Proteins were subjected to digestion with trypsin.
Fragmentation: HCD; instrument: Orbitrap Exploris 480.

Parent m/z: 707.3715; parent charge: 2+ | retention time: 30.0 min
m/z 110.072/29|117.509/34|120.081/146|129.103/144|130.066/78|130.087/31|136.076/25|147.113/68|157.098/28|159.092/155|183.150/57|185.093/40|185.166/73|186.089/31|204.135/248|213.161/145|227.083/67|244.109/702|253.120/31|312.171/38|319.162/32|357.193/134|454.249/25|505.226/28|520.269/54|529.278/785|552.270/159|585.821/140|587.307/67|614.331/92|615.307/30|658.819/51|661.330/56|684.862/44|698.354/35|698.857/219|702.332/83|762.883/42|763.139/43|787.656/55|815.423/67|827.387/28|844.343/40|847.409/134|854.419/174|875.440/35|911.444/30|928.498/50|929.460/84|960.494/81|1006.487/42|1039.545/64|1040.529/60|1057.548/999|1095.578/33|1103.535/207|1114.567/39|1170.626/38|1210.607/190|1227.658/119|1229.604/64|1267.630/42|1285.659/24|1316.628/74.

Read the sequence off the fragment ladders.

A neutral mass of 1412.728 Da follows from the precursor at m/z 707.3715 with charge 2+.

Here is the y series, read from the C-terminus and starting from water plus a proton (19.018):
y1 147.113: +128.095 = K
y2 204.135: +57.022 = G
y3 319.162: +115.027 = D
y(n) 505.226: +186.064 = possibly W, or A + D, or E + G (order not shown)
y(n) 661.330: +156.104 = R
y(n) 847.409: +186.079 = W
y(n) 960.494: +113.085 = L/I
y(n) 1057.548: +97.054 = P
y(n) 1170.626: +113.078 = L/I
y(n) 1227.658: +57.032 = G
Subtract the last y ion from the whole peptide (MH+): 186.08 = W

b series, reading in from the N-terminus, initial value a proton (1.007):
b2 244.109: +243.102 = possibly D + Q, or E + N, or G + W (order not shown)
b3 357.193: +113.084 = L/I
b4 454.249: +97.056 = P
b(n) 1095.578: +641.329 = residues not identified by this step
b(n) 1210.607: +115.029 = D
b(n) 1267.630: +57.023 = G
Going from the last b ion to the whole peptide (MH+ minus water): 128.10 = K

Putting the steps together: WGLPLWR{186.064}DGK. This is not a full sequence. I and L are not distinguished.

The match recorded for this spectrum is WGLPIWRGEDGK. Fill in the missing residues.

- GE: calculated 186.064, observed 186.064
Total: 1412.720 Da calculated, 1412.728 Da from the precursor.

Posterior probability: 99%
Fragment matches: 147.113 is y1, 204.135 is y2, 319.162 is y3, 505.226 is y5, 661.330 is y6, 847.409 is y7, 960.494 is y8, 1057.548 is y9, 529.278 is y9 2+, 1170.626 is y10, 585.821 is y10 2+, 1227.658 is y11, 614.331 is y11 2+, 244.109 is b2, 357.193 is b3, 454.249 is b4, 1095.578 is b9, 1210.607 is b10, 1267.630 is b11, 129.103 is y1-H2O, 130.087 is y1-NH3, 1039.545 is y9-H2O, 1040.529 is y9-NH3, 520.269 is y9-H2O 2+, 698.857 is precursor-NH3 2+, 159.092 is immonium W